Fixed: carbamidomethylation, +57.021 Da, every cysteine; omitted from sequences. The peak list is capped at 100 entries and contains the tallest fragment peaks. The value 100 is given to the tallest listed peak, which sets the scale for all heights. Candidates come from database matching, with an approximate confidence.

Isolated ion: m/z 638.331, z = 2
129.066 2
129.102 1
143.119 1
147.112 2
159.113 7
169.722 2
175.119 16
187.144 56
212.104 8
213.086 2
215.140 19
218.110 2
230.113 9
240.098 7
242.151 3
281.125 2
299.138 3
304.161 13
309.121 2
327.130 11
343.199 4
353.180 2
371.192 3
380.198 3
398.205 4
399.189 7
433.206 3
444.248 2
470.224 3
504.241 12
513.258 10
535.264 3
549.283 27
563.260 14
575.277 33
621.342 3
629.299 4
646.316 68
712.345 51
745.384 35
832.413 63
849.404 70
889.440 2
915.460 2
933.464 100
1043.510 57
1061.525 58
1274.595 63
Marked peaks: 175.119 y1, 187.144 a2, 212.104 int(QT-H2O), 215.140 b2, 230.113 int(QT), 242.151 int(LQ), 304.161 y2, 343.199 b3, 433.206 y3, 444.248 b4, 504.241 y4, 575.277 y5, 646.316 y6, 745.384 y7, 832.413 y8, 915.460 y9-H2O, 933.464 y9, 1043.510 y10-H2O, 1061.525 y10
Match: TLQTSVAAAEER (99%)
Modified residues: none
Chemical formula: C52H90N16O21
Share of listed intensity explained: 64%
Backbone bonds with an ion: 10 of 11
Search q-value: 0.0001
Order taken from the database: T1-L2

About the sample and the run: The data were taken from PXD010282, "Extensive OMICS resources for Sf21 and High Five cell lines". Species listed for the study: Spodoptera frugiperda and Trichoplusia ni. Recorded for this sample: strain: High Five; material: cells; extract: tryptic peptides, high pH reversed-phase prefractionated; method: MaxQuant Andromeda peak list, HCD FTMS. Protease for the digest: trypsin. Peaks come from MaxQuant's processed lists, in which most multiply charged fragments are given as 1+.